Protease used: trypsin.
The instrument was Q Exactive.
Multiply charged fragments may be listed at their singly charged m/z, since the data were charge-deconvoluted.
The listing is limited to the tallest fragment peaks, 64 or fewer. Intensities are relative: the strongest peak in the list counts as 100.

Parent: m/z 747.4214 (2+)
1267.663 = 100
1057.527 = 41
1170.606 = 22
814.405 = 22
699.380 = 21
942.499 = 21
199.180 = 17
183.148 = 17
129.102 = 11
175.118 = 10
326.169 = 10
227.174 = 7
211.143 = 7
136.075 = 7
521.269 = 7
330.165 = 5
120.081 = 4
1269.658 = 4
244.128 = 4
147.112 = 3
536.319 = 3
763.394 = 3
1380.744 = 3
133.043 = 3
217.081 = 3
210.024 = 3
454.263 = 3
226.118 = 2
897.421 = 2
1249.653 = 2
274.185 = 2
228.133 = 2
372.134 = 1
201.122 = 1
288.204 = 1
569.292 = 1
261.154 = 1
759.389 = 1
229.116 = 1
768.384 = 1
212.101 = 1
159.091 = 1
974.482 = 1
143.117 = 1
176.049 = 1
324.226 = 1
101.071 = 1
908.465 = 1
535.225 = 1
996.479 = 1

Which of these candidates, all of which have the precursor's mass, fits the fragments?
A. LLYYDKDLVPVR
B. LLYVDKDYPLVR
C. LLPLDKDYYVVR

LLPLDKDYYVVR, choice C. In terms of matched b and y ions, the counts are 5 for A, 5 for B and 12 for C.

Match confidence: near certain, 99%
Fragment ions: 136.075 is imm. Y, 175.118 is y(1), 183.148 is internal-LP-28, 199.180 is a(2), 201.122 is internal-LD-28, 211.143 is internal-LP, 227.174 is b(2), 229.116 is internal-LD, 244.128 is internal-DK, 274.185 is y(2), 324.226 is b(3), 326.169 is internal-PLD, 454.263 is internal-PLDK, 536.319 is y(4), 569.292 is internal-PLDKD, 699.380 is y(5), 814.405 is y(6), 942.499 is y(7), 1057.527 is y(8), 1170.606 is y(9), 1249.653 is y(10)-18, 1267.663 is y(10), 1380.744 is y(11)